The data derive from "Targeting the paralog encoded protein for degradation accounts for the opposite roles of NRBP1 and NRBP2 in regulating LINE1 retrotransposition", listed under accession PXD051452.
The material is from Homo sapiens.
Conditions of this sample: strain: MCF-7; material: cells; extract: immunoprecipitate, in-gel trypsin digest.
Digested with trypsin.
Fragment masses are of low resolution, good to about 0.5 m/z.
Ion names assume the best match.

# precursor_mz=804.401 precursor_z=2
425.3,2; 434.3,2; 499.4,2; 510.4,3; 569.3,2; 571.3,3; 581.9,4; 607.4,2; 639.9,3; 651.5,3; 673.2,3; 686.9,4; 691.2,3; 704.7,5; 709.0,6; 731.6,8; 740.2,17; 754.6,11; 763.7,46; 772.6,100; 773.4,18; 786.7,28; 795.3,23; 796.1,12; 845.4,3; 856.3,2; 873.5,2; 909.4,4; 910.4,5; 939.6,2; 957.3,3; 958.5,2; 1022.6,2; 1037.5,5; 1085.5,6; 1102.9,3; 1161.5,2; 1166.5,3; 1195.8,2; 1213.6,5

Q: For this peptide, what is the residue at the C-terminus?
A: It is lysine (K).

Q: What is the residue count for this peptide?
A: It contains 13 residues.

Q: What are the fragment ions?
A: [(425.3, "b(4)-NH3"), (571.3, "b(5)"), (731.6, "b(12)++ or y(12)-NH3++"), (740.2, "y(12)++"), (795.3, "precursor-H2O++"), (909.4, "y(7)"), (957.3, "b(8)"), (958.5, "b(8) 13C"), (1037.5, "y(8)"), (1085.5, "b(9)"), (1166.5, "y(9)"), (1213.6, "b(10)")]

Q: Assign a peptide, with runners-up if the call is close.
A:
#1 EALQEKEEQKTM(ox)K 99%

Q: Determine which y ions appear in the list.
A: y7, y8, y9 and y12.

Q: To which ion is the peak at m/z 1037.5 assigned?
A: You are looking at y(8) at m/z 1037.5, which corresponds to the last 8 residues (KEEQKTMK), charge 1+.